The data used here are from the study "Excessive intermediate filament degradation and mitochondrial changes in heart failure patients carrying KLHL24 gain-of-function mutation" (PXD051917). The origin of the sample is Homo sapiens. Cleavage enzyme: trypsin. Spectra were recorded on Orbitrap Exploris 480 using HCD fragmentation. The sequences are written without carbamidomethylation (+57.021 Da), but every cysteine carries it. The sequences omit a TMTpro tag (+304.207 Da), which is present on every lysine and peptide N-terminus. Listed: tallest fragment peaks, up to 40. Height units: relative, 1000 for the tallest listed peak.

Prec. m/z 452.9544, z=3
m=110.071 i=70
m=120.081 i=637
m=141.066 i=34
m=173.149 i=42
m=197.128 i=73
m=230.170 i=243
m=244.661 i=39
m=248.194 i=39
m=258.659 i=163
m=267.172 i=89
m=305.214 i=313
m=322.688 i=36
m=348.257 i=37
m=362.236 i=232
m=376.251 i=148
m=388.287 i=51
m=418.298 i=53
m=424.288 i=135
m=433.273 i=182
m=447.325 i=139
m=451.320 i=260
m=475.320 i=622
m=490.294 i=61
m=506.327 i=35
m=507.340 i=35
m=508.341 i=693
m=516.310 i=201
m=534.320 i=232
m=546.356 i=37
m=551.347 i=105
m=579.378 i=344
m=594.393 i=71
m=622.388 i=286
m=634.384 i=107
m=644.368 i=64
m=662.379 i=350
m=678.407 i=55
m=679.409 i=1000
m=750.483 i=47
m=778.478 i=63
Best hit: GLFGVAGK (99%)
Formula: C51[13C]14H107N11[15N]4O15
Calculated monoisotopic mass: 1355.8422 Da
Precursor mass error: -0.6 ppm
Share of listed intensity explained: 63%
Cleavages seen: 7 of 7
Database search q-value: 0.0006
Protein: Peroxidasin homolog (PXDN, Q92626)
Peak annotations:
m=110.071 i=70 [?]
m=120.081 i=637 [F immonium]
m=141.066 i=34 [?]
m=173.149 i=42 [?]
m=197.128 i=73 [?]
m=230.170 i=243 [?]
m=244.661 i=39 [?]
m=248.194 i=39 [?]
m=258.659 i=163 [?]
m=267.172 i=89 [?]
m=305.214 i=313 [cleaved tag]
m=322.688 i=36 [?]
m=348.257 i=37 [?]
m=362.236 i=232 [b1]
m=376.251 i=148 [?]
m=388.287 i=51 [?]
m=418.298 i=53 [?]
m=424.288 i=135 [?]
m=433.273 i=182 [?]
m=447.325 i=139 [a2]
m=451.320 i=260 [y1]
m=475.320 i=622 [b2]
m=490.294 i=61 [?]
m=506.327 i=35 [?]
m=507.340 i=35 [?]
m=508.341 i=693 [y2]
m=516.310 i=201 [?]
m=534.320 i=232 [?]
m=546.356 i=37 [?]
m=551.347 i=105 [?]
m=579.378 i=344 [y3]
m=594.393 i=71 [a3]
m=622.388 i=286 [b3]
m=634.384 i=107 [?]
m=644.368 i=64 [?]
m=662.379 i=350 [?]
m=678.407 i=55 [?]
m=679.409 i=1000 [b4]
m=750.483 i=47 [a5]
m=778.478 i=63 [b5]